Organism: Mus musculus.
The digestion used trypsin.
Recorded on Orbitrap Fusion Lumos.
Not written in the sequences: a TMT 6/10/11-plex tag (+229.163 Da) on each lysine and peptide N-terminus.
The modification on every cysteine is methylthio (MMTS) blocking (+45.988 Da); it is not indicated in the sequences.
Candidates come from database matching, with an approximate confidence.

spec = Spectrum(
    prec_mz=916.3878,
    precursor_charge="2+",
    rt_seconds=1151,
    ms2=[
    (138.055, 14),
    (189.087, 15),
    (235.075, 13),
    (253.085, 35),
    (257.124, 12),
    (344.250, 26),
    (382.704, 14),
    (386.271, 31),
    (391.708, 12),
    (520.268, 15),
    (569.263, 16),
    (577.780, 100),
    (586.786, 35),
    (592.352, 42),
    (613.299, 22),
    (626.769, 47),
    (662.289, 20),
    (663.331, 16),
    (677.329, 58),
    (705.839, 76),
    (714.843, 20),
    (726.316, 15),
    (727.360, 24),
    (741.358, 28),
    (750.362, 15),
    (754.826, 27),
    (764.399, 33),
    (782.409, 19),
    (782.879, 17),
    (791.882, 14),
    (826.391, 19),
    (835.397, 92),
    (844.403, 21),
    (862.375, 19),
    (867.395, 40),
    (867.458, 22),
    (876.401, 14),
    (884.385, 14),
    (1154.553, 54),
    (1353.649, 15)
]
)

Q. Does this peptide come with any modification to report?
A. Yes. To be listed: phosphorylation on S3 and oxidation on M14.

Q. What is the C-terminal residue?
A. Serine, S.

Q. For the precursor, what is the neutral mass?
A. The value is 1830.761 Da, the product of (m/z − 1.00728) and 2.

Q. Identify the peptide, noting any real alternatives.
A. RHS[+79.9663]GDFGADAQGAM[+15.9949]S
Match probability: 0.99

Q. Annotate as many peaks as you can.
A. {"y2 +M[+15.9949]S": 253.085, "b1 +R": 386.271, "b5": 862.375, "b9^2+": 626.769, "b10^2+ +A": 662.289, "b11^2+ +Q": 726.316, "b12^2+ +G": 754.826, "y2-CH4SO": 189.087, "y2-H2O": 235.075, "b3-H3PO4": 592.352, "b5-H3PO4": 764.399, "b8-H3PO4^2+": 520.268, "b9-H3PO4": 1154.553, "b9-H3PO4^2+": 577.780, "b10-H3PO4^2+": 613.299, "b11-H3PO4": 1353.649, "b11-H3PO4^2+": 677.329, "b12-H3PO4^2+": 705.839, "b13-H3PO4^2+": 741.358, "precursor-H3PO4^2+": 867.395, "precursor-CH4SO^2+": 884.385, "internal AQG": 257.124}

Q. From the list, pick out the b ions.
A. b1, b5, b9, b10, b11 and b12.

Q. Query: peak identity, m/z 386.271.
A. The peak at m/z 386.271 belongs to b1, i.e. the first residue (R), charge 1+.

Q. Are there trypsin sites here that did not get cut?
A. Cleavage was missed after R1, for a total of 1.

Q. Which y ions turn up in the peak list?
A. y2.